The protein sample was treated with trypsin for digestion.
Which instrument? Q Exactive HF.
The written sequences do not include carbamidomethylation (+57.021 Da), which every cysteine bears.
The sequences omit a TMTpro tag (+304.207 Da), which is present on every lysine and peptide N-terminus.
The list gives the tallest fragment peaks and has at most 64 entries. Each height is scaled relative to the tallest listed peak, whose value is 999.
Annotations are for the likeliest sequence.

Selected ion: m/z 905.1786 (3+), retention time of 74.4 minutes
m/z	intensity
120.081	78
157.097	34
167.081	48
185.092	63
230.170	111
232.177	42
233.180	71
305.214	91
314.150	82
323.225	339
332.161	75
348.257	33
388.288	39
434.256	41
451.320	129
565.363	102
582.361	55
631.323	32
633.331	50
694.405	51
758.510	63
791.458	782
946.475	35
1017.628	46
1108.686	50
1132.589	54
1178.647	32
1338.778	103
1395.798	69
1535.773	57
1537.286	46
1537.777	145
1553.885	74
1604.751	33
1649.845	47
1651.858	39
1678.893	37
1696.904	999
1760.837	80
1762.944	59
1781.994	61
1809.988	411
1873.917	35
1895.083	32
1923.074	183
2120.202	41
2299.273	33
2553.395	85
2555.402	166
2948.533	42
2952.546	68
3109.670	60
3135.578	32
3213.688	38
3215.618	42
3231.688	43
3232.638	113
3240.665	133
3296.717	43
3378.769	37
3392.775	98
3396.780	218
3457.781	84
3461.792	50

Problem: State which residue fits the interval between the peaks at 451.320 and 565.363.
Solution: For a gap of 114.043, the match is asparagine (N), with residue mass 114.043.

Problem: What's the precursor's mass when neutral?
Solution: Neutral mass = 3 × (m/z − 1.00728) = 2712.514 Da.

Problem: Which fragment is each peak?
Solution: 451.320 (y1+ +K); 565.363 (y2+ +N); 694.405 (y3+ +E); 791.458 (y4+ +P); 1017.628 (y6+ +IL); 434.256 (b1+ +E); 1108.686 (b4+ +LKE); 1338.778 (b6+ +TE); 1395.798 (b7+ +G); 1696.904 (b9+ +WD); 1809.988 (b10+ +I); 1923.074 (b11+ +L); 1678.893 (b9-H2O+); 1781.994 (a10+); 1895.083 (a11+); 305.214 (whole tag)

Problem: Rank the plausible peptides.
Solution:
- ELKETEGWDILPENK - 99%

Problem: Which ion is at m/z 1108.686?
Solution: The ion b4+ accounts for m/z 1108.686: the first 4 residues (ELKE), charge 1+.